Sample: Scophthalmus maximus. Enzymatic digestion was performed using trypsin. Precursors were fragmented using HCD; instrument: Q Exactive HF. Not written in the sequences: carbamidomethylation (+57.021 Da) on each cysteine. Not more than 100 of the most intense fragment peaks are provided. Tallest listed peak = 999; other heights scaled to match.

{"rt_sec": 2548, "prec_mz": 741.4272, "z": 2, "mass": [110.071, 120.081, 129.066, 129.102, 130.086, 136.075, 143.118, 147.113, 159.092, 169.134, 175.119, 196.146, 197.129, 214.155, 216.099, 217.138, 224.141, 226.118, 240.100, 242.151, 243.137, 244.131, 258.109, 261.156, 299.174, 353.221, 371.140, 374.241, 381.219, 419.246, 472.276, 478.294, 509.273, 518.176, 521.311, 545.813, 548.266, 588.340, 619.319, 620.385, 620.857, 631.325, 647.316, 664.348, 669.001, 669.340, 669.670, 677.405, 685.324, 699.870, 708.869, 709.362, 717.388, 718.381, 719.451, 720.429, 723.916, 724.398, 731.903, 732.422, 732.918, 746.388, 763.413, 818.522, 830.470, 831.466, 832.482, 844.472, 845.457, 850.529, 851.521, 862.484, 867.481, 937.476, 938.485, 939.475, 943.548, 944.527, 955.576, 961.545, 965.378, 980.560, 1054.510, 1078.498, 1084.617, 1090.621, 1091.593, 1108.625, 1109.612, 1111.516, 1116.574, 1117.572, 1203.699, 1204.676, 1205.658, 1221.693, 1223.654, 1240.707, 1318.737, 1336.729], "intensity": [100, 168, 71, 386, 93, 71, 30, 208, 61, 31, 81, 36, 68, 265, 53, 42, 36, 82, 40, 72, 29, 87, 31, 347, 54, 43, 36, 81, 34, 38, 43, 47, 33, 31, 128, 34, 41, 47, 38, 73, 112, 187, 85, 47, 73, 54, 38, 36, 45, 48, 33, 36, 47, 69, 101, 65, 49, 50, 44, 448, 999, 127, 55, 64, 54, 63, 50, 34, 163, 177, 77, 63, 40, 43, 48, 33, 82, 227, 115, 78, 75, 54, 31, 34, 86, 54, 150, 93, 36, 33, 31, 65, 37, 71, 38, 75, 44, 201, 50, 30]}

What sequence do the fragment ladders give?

Precursor m/z 741.4272 at 2+ works out to 1480.840 Da neutral mass.

y series read C-terminus first; origin at water plus a proton (19.018):
y1 147.113: +128.095 = K
y2 261.156: +114.043 = N
y3 374.241: +113.085 = L/I
y4 521.311: +147.070 = F
y5 620.385: +99.074 = V
y6 719.451: +99.066 = V
y7 818.522: +99.071 = V
y8 955.576: +137.054 = H
y9 1084.617: +129.041 = E
y? 1240.707: +156.090 = possibly R, or G + V
The whole peptide (MH+) lies 241.14 above the last y ion, matching possibly L/I + Q

b ions in order from the N-terminus, measured from a proton (1.007):
b2 242.151: +241.144 = possibly L/I + Q
b3 299.174: +57.023 = G
b? 664.348: +365.174 = residues not identified by this step
b? 763.413: +99.065 = V
b? 862.484: +99.071 = V
b? 961.545: +99.061 = V
b? 1108.625: +147.080 = F
b? 1221.693: +113.068 = L/I
From: last b ion; to: whole peptide (MH+ - H2O); difference: 242.14 = possibly E + L/I, or K + N

From b 299.174, y 1084.617 and the neutral mass: 99.06 = V

Putting the steps together: (241.144 Da)GVEHVVVFLNK. This is not a full sequence. Any L could be I.

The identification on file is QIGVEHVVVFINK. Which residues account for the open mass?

241.144 = QI (calculated 241.143)
Whole peptide: calculated 1480.840 Da, measured 1480.840.

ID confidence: 0.99
Labelled peaks: 110.071 -> imm. H, 120.081 -> imm. F, 129.102 -> y1-H2O+, 130.086 -> y1-NH3+, 147.113 -> y1+, 214.155 -> a2+, 224.141 -> b2-H2O+, 242.151 -> b2+, 244.131 -> y2-NH3+, 261.156 -> y2+, 299.174 -> b3+, 374.241 -> y3+, 381.219 -> b4-NH3+, 472.276 -> b9-H2O++, 478.294 -> y8++, 509.273 -> b5-H2O+, 521.311 -> y4+, 545.813 -> b10-H2O++, 620.385 -> y5+, 620.857 -> y11++, 647.316 -> b6-NH3+, 664.348 -> b6+, 677.405 -> y12++, 719.451 -> y6+, 732.422 -> p-H2O++, 732.918 -> p-NH3++, 746.388 -> b7-NH3+, 763.413 -> b7+, 818.522 -> y7+, 844.472 -> b8-H2O+, 845.457 -> b8-NH3+, 862.484 -> b8+, 943.548 -> b9-H2O+, 944.527 -> b9-NH3+, 955.576 -> y8+, 961.545 -> b9+, 1084.617 -> y9+, 1090.621 -> b10-H2O+, 1091.593 -> b10-NH3+, 1108.625 -> b10+, 1203.699 -> b11-H2O+, 1204.676 -> b11-NH3+, 1221.693 -> b11+, 1223.654 -> y11-NH3+, 1240.707 -> y11+, 1318.737 -> b12-NH3+